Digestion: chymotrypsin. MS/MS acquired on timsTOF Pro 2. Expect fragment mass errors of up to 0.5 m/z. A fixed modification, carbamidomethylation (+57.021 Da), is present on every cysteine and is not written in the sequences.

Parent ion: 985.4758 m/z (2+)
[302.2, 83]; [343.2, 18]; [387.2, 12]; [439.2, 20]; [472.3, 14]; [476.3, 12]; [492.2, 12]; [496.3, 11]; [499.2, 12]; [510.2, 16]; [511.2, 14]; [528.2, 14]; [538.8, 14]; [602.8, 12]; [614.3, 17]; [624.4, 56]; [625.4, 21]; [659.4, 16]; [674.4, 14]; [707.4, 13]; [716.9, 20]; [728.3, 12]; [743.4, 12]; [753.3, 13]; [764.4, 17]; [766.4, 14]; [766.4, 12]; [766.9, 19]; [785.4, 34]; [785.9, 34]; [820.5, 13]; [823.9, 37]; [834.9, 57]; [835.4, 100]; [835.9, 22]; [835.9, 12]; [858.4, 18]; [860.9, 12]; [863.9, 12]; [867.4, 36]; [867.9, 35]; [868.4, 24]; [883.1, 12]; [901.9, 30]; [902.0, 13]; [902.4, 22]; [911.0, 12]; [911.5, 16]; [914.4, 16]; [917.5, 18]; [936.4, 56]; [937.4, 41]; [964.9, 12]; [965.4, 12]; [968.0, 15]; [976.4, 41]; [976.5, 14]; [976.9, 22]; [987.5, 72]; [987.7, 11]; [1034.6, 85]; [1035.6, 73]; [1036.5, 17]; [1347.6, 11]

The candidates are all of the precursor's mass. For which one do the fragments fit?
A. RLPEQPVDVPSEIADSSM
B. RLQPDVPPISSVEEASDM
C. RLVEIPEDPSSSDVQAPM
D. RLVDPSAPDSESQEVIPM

It is A, RLPEQPVDVPSEIADSSM. b and y ions matched: 13 for A, 2 for B, 1 for C and 2 for D.

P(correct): 99%
Peak labels: 439.2 -> y4, 510.2 -> y5, 936.4 -> y9, 496.3 -> b4, 624.4 -> b5, 820.5 -> b7, 1034.6 -> b9, 1347.6 -> b12, 766.4 -> b14++, 823.9 -> b15++, 867.4 -> b16++, 492.2 -> y5-H2O, 917.5 -> b8-H2O, 976.4 -> precursor-H2O++, 625.4 -> b5 isotope, 937.4 -> y9 isotope